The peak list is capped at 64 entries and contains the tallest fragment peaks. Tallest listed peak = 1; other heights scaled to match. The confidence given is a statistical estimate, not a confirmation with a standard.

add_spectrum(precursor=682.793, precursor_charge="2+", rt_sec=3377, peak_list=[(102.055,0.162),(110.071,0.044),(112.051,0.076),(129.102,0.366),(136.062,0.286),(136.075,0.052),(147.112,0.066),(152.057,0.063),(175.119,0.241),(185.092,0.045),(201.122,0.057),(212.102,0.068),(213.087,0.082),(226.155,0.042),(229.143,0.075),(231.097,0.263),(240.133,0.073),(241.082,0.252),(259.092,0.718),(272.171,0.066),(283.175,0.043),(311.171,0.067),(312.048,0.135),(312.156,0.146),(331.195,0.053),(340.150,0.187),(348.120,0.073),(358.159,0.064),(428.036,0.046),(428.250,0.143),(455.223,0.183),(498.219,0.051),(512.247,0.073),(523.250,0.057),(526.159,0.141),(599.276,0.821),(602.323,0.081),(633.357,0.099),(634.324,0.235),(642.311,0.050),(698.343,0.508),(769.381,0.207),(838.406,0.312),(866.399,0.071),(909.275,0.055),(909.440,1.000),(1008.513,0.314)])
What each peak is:
102.06	a1
136.08	immonium Y
175.12	y1
231.10	a2
241.08	b2-H2O
259.09	b2
340.15	b3-H2O
358.16	b3
455.22	y9-H3PO4²⁺
498.22	b5-H3PO4
512.25	y4
599.28	y5
698.34	y6
769.38	y7
838.41	y8-H3PO4
909.44	y9-H3PO4
1008.51	y10-H3PO4
Candidate peptides:
1. EEVAS[+79.9663]AVSSSYR (99%)
PTMs: phosphorylation on S5
Matched intensity: 65%
Cleavages seen: 7 of 11
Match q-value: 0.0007
Observed mass: 1363.571 Da

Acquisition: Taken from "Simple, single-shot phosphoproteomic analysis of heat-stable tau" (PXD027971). Species in the dataset: Macaca mulatta and Rattus norvegicus. Sample conditions: material: dorsolateral prefrontal cortex; time: 15.5 years of age; age group: young; extract: heat-stable fraction, TiO2 phosphopeptide enrichment. Digestion enzyme: trypsin. The data come from Q Exactive.